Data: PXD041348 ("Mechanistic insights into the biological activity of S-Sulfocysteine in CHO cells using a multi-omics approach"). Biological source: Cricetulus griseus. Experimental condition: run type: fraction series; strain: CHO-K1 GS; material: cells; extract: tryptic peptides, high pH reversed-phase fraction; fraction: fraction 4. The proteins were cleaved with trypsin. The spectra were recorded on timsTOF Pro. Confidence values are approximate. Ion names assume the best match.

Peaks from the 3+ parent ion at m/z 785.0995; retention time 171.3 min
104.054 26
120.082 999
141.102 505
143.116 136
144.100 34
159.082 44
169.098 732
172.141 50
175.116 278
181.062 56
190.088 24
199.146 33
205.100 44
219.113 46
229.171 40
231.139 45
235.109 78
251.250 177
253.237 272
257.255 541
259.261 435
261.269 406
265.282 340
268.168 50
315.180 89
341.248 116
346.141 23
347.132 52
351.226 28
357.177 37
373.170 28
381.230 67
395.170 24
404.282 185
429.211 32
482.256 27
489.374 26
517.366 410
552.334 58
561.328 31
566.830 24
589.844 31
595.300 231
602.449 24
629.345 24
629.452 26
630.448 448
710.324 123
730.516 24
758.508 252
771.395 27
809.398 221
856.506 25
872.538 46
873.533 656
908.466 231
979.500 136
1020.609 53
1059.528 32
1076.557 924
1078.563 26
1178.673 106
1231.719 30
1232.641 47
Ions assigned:
Imm-M 104.054
Imm-F 120.082
int PA-CO 141.102
int PA 169.098
y1 175.116
int FA 219.113
int LQD 357.177
b1 404.282
a2 489.374
b2 517.366
y5 595.300
a3 602.449
b3 630.448
y6 710.324
a4 730.516
b4 758.508
y7 809.398
b5-NH3 856.506
b5 873.533
y8 908.466
y9 979.500
b6 1020.609
y10-NH3 1059.528
y10 1076.557
b8 1178.673
y12 1232.641
Possible sequences:
* (tmtpro)-VILQDFTGVPAVVDFAAMR - 99%
Formula: C102[13C]7H174N24[15N]2O29S
Explained intensity: 65%
Cleavages seen: 15 of 18
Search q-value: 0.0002
Order not shown by the fragments: F15-M18